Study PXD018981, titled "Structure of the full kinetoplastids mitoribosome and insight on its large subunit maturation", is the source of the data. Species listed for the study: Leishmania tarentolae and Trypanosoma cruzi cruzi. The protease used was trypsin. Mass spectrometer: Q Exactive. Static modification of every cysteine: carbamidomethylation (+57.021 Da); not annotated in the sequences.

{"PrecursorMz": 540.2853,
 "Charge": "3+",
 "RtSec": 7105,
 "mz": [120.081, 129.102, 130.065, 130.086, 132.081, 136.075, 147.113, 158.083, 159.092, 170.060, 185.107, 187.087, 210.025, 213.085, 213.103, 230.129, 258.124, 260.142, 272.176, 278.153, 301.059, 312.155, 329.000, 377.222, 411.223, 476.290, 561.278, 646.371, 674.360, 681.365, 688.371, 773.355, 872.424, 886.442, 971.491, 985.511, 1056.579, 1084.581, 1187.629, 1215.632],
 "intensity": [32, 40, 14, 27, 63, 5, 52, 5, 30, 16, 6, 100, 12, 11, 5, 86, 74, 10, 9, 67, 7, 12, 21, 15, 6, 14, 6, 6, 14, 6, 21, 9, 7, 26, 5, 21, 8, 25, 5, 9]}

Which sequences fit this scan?
AWIQRFEPDVVMK
P(correct): 0.98

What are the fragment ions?
imm F (120.081); y1-18 (129.102); y1-17 (130.086); y1 (147.113); imm W (159.092); internal-PD (213.085); a2 (230.129); b2 (258.124); y2-18 (260.142); y2 (278.153); internal-PDV (312.155); y3 (377.222); internal-PDVV (411.223); y4 (476.290); internal-QRFE (561.278); y11^2+ (681.365); y6 (688.371)

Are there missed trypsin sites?
Missed cleavages: 1; C-terminal to R5.

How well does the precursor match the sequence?
Error +0.2 ppm vs. calculated m/z 540.2852.

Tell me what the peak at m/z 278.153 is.
m/z 278.153, ion y2, the last 2 residues (MK), charge 1+.